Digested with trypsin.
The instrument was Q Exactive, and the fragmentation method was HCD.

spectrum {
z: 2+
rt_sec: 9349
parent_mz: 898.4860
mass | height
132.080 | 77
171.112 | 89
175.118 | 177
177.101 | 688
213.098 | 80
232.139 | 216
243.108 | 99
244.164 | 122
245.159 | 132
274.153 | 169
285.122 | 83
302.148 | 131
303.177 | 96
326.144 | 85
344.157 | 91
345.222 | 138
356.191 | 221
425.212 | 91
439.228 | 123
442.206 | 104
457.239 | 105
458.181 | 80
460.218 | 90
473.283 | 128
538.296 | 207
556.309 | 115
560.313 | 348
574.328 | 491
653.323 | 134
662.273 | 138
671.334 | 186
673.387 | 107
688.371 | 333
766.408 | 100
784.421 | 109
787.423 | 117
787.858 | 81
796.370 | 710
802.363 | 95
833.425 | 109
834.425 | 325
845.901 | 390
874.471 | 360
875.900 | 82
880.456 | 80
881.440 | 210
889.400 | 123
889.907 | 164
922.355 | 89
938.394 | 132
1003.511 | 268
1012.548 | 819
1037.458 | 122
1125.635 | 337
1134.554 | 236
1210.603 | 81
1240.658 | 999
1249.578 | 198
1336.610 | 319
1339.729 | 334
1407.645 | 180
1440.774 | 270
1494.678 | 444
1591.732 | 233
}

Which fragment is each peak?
{"175.118": "y1", "232.139": "y2", "345.222": "y3", "473.283": "y4", "574.328": "y5", "1012.548": "y9", "1125.635": "y10", "1240.658": "y11", "1339.729": "y12", "1440.774": "y13", "171.112": "b2", "356.191": "b4", "457.239": "b5", "556.309": "b6", "671.334": "b7", "784.421": "b8", "833.425": "y16-NH3²⁺", "439.228": "b5-H2O", "538.296": "b6-H2O", "653.323": "b7-H2O", "766.408": "b8-H2O", "880.456": "b9-H2O", "881.440": "b9-NH3", "243.108": "internal GGQ", "344.157": "internal GGQT"}

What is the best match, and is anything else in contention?
- LGGQTVDLNPQVTQLGR, very high, 99%

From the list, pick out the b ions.
b2, b4, b5, b6, b7 and b8.

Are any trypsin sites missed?
None were missed.

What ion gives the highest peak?
The ion at m/z 1240.658 is y11, corresponding to the last 11 residues (DLNPQVTQLGR), charge 1+.